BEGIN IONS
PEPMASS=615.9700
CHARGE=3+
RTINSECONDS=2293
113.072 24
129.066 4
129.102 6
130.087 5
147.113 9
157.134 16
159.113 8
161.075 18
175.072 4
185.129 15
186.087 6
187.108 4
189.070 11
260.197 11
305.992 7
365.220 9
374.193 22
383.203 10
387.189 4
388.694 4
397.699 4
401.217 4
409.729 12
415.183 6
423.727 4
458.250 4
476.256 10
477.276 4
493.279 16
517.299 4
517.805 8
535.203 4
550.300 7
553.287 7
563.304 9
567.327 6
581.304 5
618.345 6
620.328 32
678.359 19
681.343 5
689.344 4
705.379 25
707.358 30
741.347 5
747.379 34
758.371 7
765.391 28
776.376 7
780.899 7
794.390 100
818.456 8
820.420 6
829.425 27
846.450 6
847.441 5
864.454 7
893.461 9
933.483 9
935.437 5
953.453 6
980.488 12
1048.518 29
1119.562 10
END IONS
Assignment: GMPPGLQGQSVSSGSSEIK
Certainty: fairly confident, 90%
Other possibilities: none in contention
PTMs: none | Formula: C76H128N22O29S | Explained intensity: 52% | Backbone bonds with an ion: 12 of 18 | Protein match: Transcription factor 4 (TCF4, P15884) | Species: Homo sapiens | Measured neutral mass: 1844.888 Da
Ion assignments:
794.39,y8
620.33,y6
707.36,y7
829.43,y17 2+
161.08,a2
493.28,PPGLQ internal
980.49,y10
189.07,b2
260.20,y2
365.22,PPGL internal
147.11,y1
893.46,y9
563.30,y5
159.11,SV-CO internal
776.38,y8-H2O
780.90,y16 2+
553.29,b6
550.30,PPGLQG internal
129.10,y1-H2O
820.42,y17-H2O 2+
953.45,b10
186.09,QG internal
681.34,b7
935.44,b10-H2O
130.09,y1-NH3
581.30,PGLQGQ internal
187.11,SV internal
397.70,y8 2+
689.34,y7-H2O
175.07,SS internal
388.69,y8-H2O 2+

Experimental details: Sample organism: Homo sapiens. Protease used: trypsin. Which fragmentation method? HCD.